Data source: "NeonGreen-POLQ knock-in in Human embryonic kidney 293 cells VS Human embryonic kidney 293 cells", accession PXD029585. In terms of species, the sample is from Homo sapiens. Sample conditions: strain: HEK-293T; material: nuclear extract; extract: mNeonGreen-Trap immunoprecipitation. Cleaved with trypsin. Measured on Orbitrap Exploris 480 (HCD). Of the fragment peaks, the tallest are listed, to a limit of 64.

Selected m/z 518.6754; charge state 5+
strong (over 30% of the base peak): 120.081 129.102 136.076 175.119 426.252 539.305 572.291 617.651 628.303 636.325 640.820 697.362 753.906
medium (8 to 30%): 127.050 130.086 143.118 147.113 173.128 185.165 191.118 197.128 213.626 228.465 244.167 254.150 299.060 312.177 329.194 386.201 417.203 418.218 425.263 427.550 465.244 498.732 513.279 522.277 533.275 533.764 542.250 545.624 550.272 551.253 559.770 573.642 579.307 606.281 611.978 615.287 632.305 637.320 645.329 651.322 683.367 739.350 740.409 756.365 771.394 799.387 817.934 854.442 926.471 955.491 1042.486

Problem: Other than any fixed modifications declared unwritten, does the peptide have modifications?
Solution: No.

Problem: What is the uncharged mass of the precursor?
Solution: 2588.341 Da, where the mass equals 5 times (m/z − 1.00728).

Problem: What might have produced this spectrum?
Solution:
1. RVLATEDRSDHLIQTDTVNLHR (prob. 0.99)

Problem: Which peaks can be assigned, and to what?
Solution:
b2-NH3²⁺	120.081
y1	175.119
y2	312.177
y3	425.263
b11³⁺	427.550
b12³⁺	465.244
y4-NH3	522.277
y9-H2O²⁺	533.275
y9-NH3²⁺	533.764
y4	539.305
b14³⁺	545.624
b10²⁺	572.291
b15³⁺	579.307
b16³⁺	617.651
b11-NH3²⁺	632.305
b11²⁺	640.820
b12²⁺	697.362
b13²⁺	753.906
b14²⁺	817.934
y7	854.442
y8	955.491
Further peaks fit a co-eluting peptide: FRQFGYQDSPGPR, charge 3, m/z 518.92; its peaks: y3 329.194, y5 513.279, y6 628.303, b5 636.325, y7 756.365, b6 799.387